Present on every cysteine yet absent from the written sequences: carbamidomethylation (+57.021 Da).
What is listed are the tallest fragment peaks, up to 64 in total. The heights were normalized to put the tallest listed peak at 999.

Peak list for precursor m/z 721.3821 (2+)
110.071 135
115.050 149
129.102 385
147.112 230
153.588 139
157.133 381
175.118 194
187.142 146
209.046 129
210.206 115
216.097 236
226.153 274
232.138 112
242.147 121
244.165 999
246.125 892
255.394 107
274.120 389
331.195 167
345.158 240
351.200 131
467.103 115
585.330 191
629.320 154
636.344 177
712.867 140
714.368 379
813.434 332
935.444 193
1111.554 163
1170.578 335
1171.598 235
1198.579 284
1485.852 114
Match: TIRVDEVPSNSPK, probability 99%
Molecular formula: C61H104N18O22; Calculated mass: 1440.7573 Da; Precursor error: -5.3 ppm; Intensity explained: 45%; Bond coverage: 6 of 12; Protein's organism: Nitrospira moscoviensis
Peak annotations:
y2 244.17
y1-H2O 129.10
b6 714.37
b7 813.43
b11 1198.58
y2-H2O 226.15
y1 147.11
b5 585.33
y3 331.20
b10 1111.55
y6 629.32
a2 187.14
p-NH3++ 712.87

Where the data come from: Sampled organism(s): Nitrospira moscoviensis. Sample conditions: run type: fraction series; strain: M-1; genome: NZ_CP011801.1; material: cells; medium: NOB mineral salts medium with nitrite; setting: membrane bioreactor, steady state; extract: soluble protein fraction, high pH reversed-phase fractionated; fraction: high pH fraction 3. Cleavage enzyme: trypsin. Mass spectrometer: Q Exactive.